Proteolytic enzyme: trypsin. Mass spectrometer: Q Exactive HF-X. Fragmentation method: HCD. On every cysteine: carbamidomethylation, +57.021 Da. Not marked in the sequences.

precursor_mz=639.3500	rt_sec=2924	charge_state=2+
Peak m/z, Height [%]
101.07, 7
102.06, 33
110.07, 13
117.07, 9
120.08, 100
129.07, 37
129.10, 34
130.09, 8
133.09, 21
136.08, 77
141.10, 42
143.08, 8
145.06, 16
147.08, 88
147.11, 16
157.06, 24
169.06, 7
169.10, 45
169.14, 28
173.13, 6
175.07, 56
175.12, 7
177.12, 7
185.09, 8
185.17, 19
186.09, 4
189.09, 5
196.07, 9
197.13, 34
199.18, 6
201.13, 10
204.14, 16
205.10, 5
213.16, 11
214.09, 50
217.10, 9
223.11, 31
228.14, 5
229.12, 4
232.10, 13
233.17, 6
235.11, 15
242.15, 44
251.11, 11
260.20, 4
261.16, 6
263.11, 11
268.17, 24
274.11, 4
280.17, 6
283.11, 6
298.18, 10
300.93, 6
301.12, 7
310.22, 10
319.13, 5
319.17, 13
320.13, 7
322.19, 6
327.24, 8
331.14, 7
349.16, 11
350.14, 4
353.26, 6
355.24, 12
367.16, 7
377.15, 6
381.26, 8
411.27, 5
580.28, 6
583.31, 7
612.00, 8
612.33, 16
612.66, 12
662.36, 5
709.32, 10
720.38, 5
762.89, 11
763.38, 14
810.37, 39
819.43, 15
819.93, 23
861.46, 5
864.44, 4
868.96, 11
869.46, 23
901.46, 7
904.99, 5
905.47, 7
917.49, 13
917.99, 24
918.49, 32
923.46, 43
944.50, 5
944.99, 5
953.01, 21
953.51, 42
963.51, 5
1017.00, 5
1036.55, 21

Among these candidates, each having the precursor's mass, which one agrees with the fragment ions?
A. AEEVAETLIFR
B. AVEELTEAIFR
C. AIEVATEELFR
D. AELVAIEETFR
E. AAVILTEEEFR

E, i.e. AAVILTEEEFR. Count the b and y ions that match: 2 for A, 2 for B, 2 for C, 2 for D and 10 for E.

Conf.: 99%
Identified fragments:
102.06  imm. E
120.08  imm. F
143.08  b2+
175.12  y1+
242.15  b3+
322.19  y2+
327.24  a4+
355.24  b4+
580.28  y4+
709.32  y5+
810.37  y6+
923.46  y7+
1036.55  y8+